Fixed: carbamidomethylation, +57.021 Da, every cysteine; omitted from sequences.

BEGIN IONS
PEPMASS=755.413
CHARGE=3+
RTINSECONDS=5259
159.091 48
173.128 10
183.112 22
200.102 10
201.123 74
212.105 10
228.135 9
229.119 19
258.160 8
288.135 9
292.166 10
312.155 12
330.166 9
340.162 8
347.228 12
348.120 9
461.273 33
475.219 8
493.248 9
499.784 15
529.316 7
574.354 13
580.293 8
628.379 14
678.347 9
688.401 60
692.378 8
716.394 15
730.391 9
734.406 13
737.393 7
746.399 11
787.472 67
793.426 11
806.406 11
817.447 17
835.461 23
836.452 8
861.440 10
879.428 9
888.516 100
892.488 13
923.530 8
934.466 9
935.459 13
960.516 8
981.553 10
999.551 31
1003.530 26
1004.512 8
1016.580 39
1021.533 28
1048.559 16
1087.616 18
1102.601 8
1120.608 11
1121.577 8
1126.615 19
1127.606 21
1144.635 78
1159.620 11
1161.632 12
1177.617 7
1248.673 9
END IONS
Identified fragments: 347.228 y3; 461.273 y4; 574.354 y5; 688.401 y6; 787.472 y7; 888.516 y8; 1016.580 y9; 1087.616 y10; 1144.635 y11; 229.119 b2; 330.166 b3; 734.406 b6; 835.461 b7; 1021.533 b8; 1120.608 b9; 1177.617 b10; 1248.673 b11; 999.551 y9-17; 499.784 y9-18(2+); 1126.615 y11-18; 1127.606 y11-17; 312.155 b3-18; 475.219 b4-18; 716.394 b6-18; 817.447 b7-18; 1003.530 b8-18; 1004.512 b8-17; 1102.601 b9-18; 1159.620 b10-18; 730.391 b13-18(2+); 201.123 a2; 200.102 int AQ; 228.135 int NI; 288.135 int TW; 292.166 int YK; 529.316 int KITW; 159.091 immonium W
Candidates: {"EVTYKITWVGAQTVNINTVK": "99%"}
Calculated monoisotopic mass: 2263.2212 Da
Bond coverage: 14 of 19
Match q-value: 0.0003
Organism: Ramazzottius varieornatus
Neutral mass: 2263.217 Da
Residues the ladder does not order: E1-V2, Y4-I6, T18-K20

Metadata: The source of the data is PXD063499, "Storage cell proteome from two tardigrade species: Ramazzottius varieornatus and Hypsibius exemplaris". Organisms in this study: Ramazzottius varieornatus and Hypsibius exemplaris. The sample: material: storage cells; treatment: starved 48 h. Proteins were digested with trypsin. Measured on Orbitrap Exploris 480 (HCD).